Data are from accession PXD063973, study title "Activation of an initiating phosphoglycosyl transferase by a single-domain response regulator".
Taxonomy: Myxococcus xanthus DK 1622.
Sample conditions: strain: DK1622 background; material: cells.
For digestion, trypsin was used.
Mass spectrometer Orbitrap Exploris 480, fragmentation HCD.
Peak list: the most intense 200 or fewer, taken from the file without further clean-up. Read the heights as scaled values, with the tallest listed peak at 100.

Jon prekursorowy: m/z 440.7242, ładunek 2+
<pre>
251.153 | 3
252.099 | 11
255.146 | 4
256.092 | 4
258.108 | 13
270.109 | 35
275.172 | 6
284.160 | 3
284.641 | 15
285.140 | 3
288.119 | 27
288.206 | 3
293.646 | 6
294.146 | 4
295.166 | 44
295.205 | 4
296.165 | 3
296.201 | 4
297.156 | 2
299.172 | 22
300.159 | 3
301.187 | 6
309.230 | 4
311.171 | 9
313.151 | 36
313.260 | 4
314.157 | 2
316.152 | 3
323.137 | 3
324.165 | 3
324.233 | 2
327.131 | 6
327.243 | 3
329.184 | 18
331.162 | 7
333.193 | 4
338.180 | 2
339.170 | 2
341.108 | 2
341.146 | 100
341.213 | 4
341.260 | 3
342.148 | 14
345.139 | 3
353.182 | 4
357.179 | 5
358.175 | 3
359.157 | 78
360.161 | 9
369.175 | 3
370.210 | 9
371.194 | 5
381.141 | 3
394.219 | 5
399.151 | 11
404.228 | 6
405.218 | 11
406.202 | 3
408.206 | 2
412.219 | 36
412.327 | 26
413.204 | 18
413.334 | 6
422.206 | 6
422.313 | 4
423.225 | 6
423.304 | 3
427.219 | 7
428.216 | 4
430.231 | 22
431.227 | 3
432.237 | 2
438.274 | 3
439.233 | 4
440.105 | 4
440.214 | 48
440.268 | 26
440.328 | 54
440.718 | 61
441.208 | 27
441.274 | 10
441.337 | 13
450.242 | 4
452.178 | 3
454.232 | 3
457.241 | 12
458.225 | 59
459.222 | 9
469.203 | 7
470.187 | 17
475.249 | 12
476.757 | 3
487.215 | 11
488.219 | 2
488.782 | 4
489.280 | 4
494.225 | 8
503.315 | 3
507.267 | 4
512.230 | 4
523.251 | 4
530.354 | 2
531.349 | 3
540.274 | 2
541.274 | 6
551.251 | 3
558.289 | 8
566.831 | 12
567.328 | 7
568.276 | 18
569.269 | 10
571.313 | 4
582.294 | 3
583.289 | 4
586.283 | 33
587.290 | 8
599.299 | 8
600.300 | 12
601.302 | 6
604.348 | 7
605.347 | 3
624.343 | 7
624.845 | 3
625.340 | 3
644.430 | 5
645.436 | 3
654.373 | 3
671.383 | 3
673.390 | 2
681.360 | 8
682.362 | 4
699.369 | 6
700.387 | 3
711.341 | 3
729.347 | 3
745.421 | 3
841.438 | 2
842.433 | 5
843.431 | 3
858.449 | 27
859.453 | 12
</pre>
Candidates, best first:
#1 ESAAVQIY (prob. 0.95)
Molecular formula: C39H61N9O14
Calculated monoisotopic mass: 879.4338 Da
Mass error: +0.1 ppm
Matched intensity: 37%
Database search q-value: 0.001
Measured neutral mass: 879.434 Da
Annotated peaks:
m/z 270.109: b3-H2O
m/z 288.119: b3
m/z 295.166: y2
m/z 299.172: internal-AVQ
m/z 329.184: internal-SAAV
m/z 331.162: a4
m/z 341.146: b4-H2O
m/z 342.148: b4-H2O iso1
m/z 359.157: b4
m/z 360.161: b4 iso1
m/z 370.210: internal-AAVQ
m/z 406.202: y3-NH3
m/z 423.225: y3
m/z 430.231: a5
m/z 458.225: b5
m/z 558.289: a6
m/z 568.276: b6-H2O
m/z 586.283: b6
m/z 587.290: b6 iso1
m/z 681.360: b7-H2O
m/z 682.362: b7-H2O iso1
m/z 699.369: b7